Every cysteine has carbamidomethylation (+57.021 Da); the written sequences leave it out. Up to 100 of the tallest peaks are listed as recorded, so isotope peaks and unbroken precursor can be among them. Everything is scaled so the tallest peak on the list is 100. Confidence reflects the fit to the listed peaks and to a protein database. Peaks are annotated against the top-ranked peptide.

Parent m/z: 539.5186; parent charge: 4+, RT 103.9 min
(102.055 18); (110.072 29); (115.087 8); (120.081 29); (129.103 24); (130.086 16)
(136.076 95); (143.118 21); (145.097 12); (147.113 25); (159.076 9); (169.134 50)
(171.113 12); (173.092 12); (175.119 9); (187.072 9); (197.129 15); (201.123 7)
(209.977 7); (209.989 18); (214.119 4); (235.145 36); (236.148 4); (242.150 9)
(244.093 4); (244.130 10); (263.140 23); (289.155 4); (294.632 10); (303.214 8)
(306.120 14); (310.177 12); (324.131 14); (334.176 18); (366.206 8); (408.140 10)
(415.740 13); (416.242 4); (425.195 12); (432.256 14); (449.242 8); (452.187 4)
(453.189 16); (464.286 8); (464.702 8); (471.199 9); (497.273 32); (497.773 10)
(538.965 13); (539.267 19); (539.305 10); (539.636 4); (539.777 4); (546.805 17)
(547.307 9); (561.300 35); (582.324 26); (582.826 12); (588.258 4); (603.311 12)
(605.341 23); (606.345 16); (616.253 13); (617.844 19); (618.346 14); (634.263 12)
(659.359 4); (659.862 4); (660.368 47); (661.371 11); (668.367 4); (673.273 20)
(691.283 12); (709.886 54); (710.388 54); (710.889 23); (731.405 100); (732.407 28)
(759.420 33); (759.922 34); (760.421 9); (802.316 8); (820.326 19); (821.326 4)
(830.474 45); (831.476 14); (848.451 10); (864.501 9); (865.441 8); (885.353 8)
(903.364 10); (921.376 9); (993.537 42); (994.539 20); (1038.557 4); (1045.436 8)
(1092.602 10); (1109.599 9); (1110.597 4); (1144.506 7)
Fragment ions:
147.11	y1+
303.21	y2+
432.26	y3+
561.30	y4+
660.37	y5+
731.41	y6+
366.21	y6++
830.47	y7+
415.74	y7++
993.54	y8+
497.27	y8++
1092.60	y9+
546.81	y9++
582.32	y10++
617.84	y11++
668.37	y12++
187.07	b2+
324.13	b3+
471.20	b4+
634.26	b5+
691.28	b6+
820.33	b7+
921.38	b8+
129.10	y1-H2O+
130.09	y1-NH3+
659.36	y12-H2O++
306.12	b3-H2O+
453.19	b4-H2O+
616.25	b5-H2O+
673.27	b6-H2O+
802.32	b7-H2O+
903.36	b8-H2O+
452.19	b8-H2O++
1045.44	b10-H2O+
1144.51	b11-H2O+
102.06	a1+
159.08	a2+
143.12	int AV-CO
145.10	int TA-CO
171.11	int AV
173.09	int TA
235.15	int VY-CO
242.15	int AAV
244.13	int TAA
263.14	int VY
334.18	int AVY
110.07	imm(H)
120.08	imm(F)
136.08	imm(Y)
236.15	int VY-CO iso1
416.24	y7++ iso1
497.77	y8++ iso1
547.31	y9++ iso1
582.83	y10++ iso1
618.35	y11++ iso1
659.86	y12-H2O++ iso1
661.37	y5+ iso1
732.41	y6+ iso1
821.33	b7+ iso1
831.48	y7+ iso1
994.54	y8+ iso1
Call: Q(+0.98)GHFYGETAAVYVAVEERK 0.99
PTMs: deamidation on Q1
Monoisotopic mass: 2154.0382 Da
Error: +3.3 ppm
From protein: Polymeric immunoglobulin receptor (PIGR, P01833)
Species: Homo sapiens
Residues whose order the peaks leave open: Q1-G2

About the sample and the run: Organism: Homo sapiens. Sample details: material: stimulated saliva; extract: LysC and trypsin digest; method: nano-LC C18 reversed phase, Q Exactive HF, top12 DDA HCD. Proteins were cut into peptides with trypsin. Fragmentation | HCD.